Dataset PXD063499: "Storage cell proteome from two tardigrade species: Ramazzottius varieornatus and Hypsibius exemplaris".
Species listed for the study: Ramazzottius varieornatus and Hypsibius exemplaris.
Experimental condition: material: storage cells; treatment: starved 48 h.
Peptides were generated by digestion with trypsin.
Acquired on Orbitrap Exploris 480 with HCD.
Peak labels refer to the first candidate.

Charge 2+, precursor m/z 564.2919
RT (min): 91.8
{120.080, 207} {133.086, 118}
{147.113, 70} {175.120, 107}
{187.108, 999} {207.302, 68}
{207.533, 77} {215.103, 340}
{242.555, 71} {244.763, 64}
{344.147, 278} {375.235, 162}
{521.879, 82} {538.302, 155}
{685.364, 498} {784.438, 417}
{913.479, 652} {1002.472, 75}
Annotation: 120.080 Imm-F | 175.120 y1 | 187.108 a2 | 215.103 b2 | 344.147 b3 | 375.235 y3 | 538.302 y4 | 685.364 y5 | 784.438 y6 | 913.479 y7
Candidate peptides:
1. DVEVFYSLR, 99%
PTMs: none | Calculated monoisotopic mass: 1126.5659 Da | Precursor mass error: +3.0 ppm | Bond coverage: 6 of 8 | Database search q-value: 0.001 | Protein match: K Homology domain-containing protein (RvY_00731-1, A0A1D1UDT7) | Position in protein: 77-85 | Neutral mass: 1126.569 Da | Order not fixed by the main ion series: D1-V2, S7-L8